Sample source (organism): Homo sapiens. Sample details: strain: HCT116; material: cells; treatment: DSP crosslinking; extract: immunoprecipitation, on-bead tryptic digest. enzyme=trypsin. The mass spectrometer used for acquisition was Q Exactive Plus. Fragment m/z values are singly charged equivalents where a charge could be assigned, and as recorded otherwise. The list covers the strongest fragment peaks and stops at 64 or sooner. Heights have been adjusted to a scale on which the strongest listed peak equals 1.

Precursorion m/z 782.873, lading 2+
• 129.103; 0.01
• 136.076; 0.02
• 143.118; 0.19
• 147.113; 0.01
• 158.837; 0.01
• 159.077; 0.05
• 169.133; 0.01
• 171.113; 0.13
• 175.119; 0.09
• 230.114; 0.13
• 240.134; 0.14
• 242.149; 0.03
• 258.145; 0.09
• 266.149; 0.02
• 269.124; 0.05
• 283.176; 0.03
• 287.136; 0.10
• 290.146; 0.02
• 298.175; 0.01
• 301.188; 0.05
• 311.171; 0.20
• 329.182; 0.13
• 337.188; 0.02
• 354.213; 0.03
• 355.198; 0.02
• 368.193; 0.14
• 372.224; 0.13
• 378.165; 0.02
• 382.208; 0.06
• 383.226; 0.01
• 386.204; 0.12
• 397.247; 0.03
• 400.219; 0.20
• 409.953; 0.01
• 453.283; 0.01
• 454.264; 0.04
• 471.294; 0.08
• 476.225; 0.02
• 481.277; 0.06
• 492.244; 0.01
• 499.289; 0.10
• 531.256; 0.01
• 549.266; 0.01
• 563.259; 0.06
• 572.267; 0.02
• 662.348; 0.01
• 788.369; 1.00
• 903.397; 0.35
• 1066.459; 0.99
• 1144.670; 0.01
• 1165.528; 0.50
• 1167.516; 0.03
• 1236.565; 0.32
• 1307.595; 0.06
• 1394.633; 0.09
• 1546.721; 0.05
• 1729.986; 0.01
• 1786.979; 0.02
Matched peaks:
175.12 → y1
290.15 → y2
476.23 → y3
563.26 → y4
788.37 → y6
903.40 → y7
1066.46 → y8
1165.53 → y9
1236.57 → y10
1307.60 → y11
1394.63 → y12
171.11 → b2
258.15 → b3
329.18 → b4
400.22 → b5
499.29 → b6
662.35 → b7
240.13 → b3-18
311.17 → b4-18
382.21 → b5-18
481.28 → b6-18
143.12 → a2
301.19 → a4
372.22 → a5
471.29 → a6
159.08 → int SA
230.11 → int SAA
242.15 → int AAV
378.17 → int VYD
136.08 → imm(Y)
Sequences that fit:
* GISAAVYDPQSWDR (99%)
Calculated monoisotopic mass: 1563.7318 Da
Backbone bonds with an ion: 11 of 13
From protein: Trafficking kinesin-binding protein 1 (TRAK1, Q9UPV9)
Position in protein: 748-761
Taxon: Homo sapiens
Order taken from the database: G1-I2, P9-Q10